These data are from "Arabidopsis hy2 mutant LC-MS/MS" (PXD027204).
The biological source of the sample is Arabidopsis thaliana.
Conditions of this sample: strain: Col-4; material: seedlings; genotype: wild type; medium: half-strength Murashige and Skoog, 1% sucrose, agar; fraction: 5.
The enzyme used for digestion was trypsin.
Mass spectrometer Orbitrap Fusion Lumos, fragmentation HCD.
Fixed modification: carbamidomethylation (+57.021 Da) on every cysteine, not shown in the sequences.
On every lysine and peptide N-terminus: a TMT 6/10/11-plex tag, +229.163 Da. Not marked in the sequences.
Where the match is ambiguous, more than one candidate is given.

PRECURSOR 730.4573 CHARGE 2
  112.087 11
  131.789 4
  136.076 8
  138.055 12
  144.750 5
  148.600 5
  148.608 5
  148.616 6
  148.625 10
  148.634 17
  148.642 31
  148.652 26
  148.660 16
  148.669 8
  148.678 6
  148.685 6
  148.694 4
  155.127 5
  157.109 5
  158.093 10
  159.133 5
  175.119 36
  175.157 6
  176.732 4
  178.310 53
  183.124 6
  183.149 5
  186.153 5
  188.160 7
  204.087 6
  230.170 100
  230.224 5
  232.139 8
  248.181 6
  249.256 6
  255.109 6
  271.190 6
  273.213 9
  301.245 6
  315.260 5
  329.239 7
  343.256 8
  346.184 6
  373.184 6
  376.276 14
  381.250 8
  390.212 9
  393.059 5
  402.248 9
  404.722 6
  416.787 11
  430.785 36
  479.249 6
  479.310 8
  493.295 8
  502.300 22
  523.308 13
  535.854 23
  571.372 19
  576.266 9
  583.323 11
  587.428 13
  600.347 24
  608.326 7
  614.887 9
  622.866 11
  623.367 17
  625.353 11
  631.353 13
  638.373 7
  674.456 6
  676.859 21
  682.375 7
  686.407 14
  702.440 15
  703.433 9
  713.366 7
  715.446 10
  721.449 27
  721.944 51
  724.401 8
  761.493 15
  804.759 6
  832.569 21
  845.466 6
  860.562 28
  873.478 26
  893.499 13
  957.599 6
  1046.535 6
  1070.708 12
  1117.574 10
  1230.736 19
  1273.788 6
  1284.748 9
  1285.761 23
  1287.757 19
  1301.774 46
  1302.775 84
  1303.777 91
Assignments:
* 112.087 = R-NH3 immonium
* 157.109 = y1-H2O+
* 158.093 = y1-NH3+
* 175.119 = y1+
* 230.170 = whole tag
* 232.139 = y2+
* 373.184 = y4-NH3+
* 381.250 = int VPIA
* 390.212 = y4+
* 479.310 = b5++
* 535.854 = b6++
* 571.372 = b7++
* 583.323 = y6-NH3+
* 587.428 = b1+
* 600.347 = y6+
* 614.887 = b8++
* 674.456 = b2+
* 721.449 = prec-H2O++
* 721.944 = prec-NH3++
* 761.493 = b3+
* 832.569 = a4+
* 860.562 = b4+
* 873.478 = y9+
* 1070.708 = b6+
Interpretation: KSSVPIASGR (0.99)
Molecular formula: C58[13C]8H116N16[15N]2O18; Error: +5.2 ppm; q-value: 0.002